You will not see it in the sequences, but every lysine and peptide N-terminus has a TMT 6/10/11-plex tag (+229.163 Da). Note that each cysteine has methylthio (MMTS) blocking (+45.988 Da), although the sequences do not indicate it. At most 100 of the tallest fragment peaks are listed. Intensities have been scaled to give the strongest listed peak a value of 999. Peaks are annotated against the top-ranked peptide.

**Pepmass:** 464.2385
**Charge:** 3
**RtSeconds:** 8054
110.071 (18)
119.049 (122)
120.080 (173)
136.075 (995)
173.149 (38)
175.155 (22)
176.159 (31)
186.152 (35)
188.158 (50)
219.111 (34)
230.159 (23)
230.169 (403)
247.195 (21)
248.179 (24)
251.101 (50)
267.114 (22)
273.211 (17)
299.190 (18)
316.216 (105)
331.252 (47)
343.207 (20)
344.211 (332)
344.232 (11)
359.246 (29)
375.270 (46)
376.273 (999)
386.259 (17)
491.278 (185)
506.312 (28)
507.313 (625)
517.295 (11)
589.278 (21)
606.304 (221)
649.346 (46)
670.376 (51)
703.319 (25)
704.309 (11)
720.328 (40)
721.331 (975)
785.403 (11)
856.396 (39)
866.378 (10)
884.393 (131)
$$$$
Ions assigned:
376.273: y1
507.313: y2
670.376: y3
785.403: y4
344.211: b1
491.278: b2
606.304: b3
721.331: b4
884.393: b5
359.246: y1-NH3
589.278: b3-NH3
703.319: b4-H2O
704.309: b4-NH3
866.378: b5-H2O
316.216: a1
856.396: a5
120.080: imm F
136.075: imm Y
230.169: intact tag
Possible sequences: {"NFDDYMK": "99%"}
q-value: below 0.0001 | Residues the ladder does not order: none

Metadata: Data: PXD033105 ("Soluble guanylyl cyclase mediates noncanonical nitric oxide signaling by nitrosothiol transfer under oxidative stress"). The study's record names Mus musculus and Rattus norvegicus. Enzyme: trypsin. The peptides were measured on Q Exactive HF.